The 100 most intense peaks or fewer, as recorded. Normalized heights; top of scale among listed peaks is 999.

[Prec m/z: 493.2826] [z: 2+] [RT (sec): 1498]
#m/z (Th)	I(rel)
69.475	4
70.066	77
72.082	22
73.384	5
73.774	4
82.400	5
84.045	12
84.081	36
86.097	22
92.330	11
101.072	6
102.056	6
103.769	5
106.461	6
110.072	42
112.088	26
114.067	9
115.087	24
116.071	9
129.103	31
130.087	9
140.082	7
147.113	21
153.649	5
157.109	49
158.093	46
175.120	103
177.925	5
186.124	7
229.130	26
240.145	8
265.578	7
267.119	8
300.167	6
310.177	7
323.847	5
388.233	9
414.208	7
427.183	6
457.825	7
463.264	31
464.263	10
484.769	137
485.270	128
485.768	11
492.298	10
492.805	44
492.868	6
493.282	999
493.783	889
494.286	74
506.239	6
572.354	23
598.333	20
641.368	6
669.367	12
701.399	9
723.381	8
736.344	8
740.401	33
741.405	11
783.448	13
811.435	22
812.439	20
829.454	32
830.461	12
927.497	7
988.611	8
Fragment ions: [(493.282, "precursor++"), (493.783, "precursor++ isotope"), (484.769, "precursor-NH3++"), (485.270, "precursor-NH3++ isotope"), (175.120, "y1"), (494.286, "precursor++ 2nd isotope"), (157.109, "y1-H2O"), (158.093, "y1-NH3"), (740.401, "b7"), (829.454, "y8"), (112.088, "immonium R-NH3"), (229.130, "y2-NH3"), (572.354, "y6"), (811.435, "b8"), (86.097, "immonium L/I"), (598.333, "b5"), (812.439, "b8 isotope"), (783.448, "a8"), (669.367, "b6"), (830.461, "y8 isotope"), (84.045, "immonium E-H2O"), (485.768, "precursor-NH3++ 2nd isotope"), (741.405, "b7 isotope"), (701.399, "y7"), (388.233, "y4"), (723.381, "b7-NH3"), (414.208, "b3"), (101.072, "immonium Q"), (300.167, "y3-NH3"), (102.056, "immonium E")]
Assignment: RQEALAAAR, probability 95%
Mods: none
Elemental formula: C40H72N16O13
Bond coverage: 7 of 8
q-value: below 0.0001
Neutral mass: 984.551 Da

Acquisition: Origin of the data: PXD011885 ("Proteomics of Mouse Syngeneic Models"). The biological material was derived from Mus musculus. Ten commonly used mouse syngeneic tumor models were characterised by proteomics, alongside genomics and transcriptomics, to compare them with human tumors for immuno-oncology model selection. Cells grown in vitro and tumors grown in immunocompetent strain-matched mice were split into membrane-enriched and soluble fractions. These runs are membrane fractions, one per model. Proteolysis: trypsin. Setup: Q Exactive, HCD.